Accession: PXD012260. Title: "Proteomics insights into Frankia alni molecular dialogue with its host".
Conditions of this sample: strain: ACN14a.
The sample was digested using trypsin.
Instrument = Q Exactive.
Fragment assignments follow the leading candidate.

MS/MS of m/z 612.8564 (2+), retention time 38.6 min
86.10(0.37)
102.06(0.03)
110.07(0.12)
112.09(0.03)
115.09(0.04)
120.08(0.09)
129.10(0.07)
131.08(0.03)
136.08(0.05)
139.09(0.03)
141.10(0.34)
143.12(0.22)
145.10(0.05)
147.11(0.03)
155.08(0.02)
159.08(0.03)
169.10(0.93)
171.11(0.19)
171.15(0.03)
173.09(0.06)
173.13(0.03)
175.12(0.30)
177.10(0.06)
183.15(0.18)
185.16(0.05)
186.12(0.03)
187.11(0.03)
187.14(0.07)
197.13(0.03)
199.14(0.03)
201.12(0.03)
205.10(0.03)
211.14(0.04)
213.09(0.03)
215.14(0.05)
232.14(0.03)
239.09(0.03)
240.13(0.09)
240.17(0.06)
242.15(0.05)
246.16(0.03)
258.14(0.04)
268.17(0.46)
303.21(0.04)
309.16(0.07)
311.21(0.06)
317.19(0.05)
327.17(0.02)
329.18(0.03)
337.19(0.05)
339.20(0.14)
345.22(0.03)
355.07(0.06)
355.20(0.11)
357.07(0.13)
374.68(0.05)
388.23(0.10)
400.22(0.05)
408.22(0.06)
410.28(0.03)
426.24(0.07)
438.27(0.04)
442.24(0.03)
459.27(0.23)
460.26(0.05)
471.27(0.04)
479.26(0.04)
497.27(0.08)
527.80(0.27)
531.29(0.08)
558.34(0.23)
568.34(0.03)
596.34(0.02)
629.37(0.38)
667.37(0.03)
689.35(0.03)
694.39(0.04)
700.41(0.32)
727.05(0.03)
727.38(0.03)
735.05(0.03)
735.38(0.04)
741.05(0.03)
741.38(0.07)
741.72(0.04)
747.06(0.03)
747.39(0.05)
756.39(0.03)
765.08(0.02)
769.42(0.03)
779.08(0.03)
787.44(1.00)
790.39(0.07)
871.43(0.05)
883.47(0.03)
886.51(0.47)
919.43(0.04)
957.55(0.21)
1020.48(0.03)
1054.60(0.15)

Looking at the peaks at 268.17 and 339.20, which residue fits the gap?
The gap equals 71.03 and corresponds to alanine (A), which has a residue mass of 71.04.

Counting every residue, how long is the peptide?
Residue count: 14.

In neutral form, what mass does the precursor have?
Using (m/z − 1.00728) × 2, the mass is 1223.698 Da.

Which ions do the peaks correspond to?
175.12 y(1) +R, 246.16 y(2) +A, 317.19 y(3) +A, 388.23 y(4) +A, 459.27 y(5) +A, 558.34 y(6) +V, 629.37 y(7) +A, 700.41 y(8) +A, 787.44 y(9) +S, 886.51 y(10) +V, 957.55 y(11) +A, 1054.60 y(12) +P, 527.80 y(12)++, 171.11 b(2) +VA, 268.17 b(3) +P, 339.20 b(4) +A, 438.27 b(5) +V, 596.34 b(7) +SA, 667.37 b(8) +A, 442.24 y(5)-NH3, 143.12 a(2), 240.17 a(3), 311.21 a(4), 410.28 a(5), 131.08 SA-CO internal, 141.10 AP-CO internal, 159.08 SA internal, 169.10 AP internal, 187.11 VS internal, 240.13 APA internal, 242.15 AAV internal, 258.14 AVS internal, 329.18 AVSA internal, 355.20 PAVS internal, 426.24 PAVSA internal, 497.27 PAVSAA internal, 112.09 R-NH3 immonium

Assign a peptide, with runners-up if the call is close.
- VAPAVSAAVAAAAR: confident, 99%
Apparently also in the isolation window: GFTEC[Carbamidomethyl]VGEIGR/2 at m/z 612.79, with 205.10 b(2), 232.14 y(2), 345.22 y(3), 531.29 y(5), 790.39 y(7), 919.43 y(8), 1020.48 y(9)